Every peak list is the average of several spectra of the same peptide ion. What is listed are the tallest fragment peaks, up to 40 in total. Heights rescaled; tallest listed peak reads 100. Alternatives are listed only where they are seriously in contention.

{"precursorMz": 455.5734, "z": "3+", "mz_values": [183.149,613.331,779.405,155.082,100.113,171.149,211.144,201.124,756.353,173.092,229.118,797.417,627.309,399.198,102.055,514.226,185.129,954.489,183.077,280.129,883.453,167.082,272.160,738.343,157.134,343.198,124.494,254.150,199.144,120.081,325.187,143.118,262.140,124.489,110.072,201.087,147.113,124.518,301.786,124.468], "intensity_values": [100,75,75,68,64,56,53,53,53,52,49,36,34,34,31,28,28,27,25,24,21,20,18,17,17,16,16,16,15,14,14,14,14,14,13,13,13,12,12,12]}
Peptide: EAPLAI[Methyl]ELDHDK (very strong)
Modifications: methylation on I6 | Theoretical neutral mass: 1363.6983 Da | Bond coverage: 9 of 11 | Order taken from the database: E1-A2, P3-L4
Peaks accounted for:
* 147.113 = y1 +K
* 262.140 = y2 +D
* 399.198 = y3 +H
* 514.226 = y4 +D
* 627.309 = y5 +L
* 756.353 = y6 +E
* 883.453 = y7 +I[Methyl]
* 954.489 = y8 +A
* 201.087 = b2 +EA
* 738.343 = y6-H2O
* 183.077 = b2-H2O
* 280.129 = b3-H2O
* 102.055 = a1
* 173.092 = a2
* 110.072 = imm. H

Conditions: The analysed material came from Escherichia coli. Which fragmentation method? HCD.